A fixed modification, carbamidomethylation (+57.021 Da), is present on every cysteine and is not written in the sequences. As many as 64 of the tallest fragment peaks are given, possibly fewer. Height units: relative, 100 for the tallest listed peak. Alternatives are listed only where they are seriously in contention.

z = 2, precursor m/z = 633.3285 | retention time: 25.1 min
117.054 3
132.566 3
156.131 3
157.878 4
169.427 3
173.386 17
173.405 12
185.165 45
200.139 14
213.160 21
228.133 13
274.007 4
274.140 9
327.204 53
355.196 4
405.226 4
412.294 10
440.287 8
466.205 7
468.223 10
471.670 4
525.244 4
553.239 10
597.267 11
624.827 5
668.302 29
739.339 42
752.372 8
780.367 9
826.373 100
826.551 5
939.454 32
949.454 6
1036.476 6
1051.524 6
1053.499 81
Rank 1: LVNLSAAEGHPAS
Confidence: confident, 99%
Alternative assignments: nothing close
Modified residues: none | Calculated monoisotopic mass: 1264.6412 Da | Protein: Adenosylhomocysteinase (ahcY, A0A0D8FXT6) | Position in protein: 344-356
Ion assignments: 185.165 (a2), 200.139 (int(NL-CO)), 213.160 (b2), 228.133 (int(NL)), 274.140 (y3), 327.204 (b3), 412.294 (a4), 440.287 (b4), 468.223 (y5), 597.267 (y6), 668.302 (y7), 739.339 (y8), 826.373 (y9), 939.454 (y10), 1036.476 (y11-NH3), 1053.499 (y11)

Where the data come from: Biological source: Ferrimicrobium acidiphilum DSM 19497. The sample: run type: fraction series; strain: DSM 19497; material: cells; fraction: basic reverse phase fraction 08. Protease for the digest: trypsin. MS2 spectra: HCD, acquired on Orbitrap Fusion.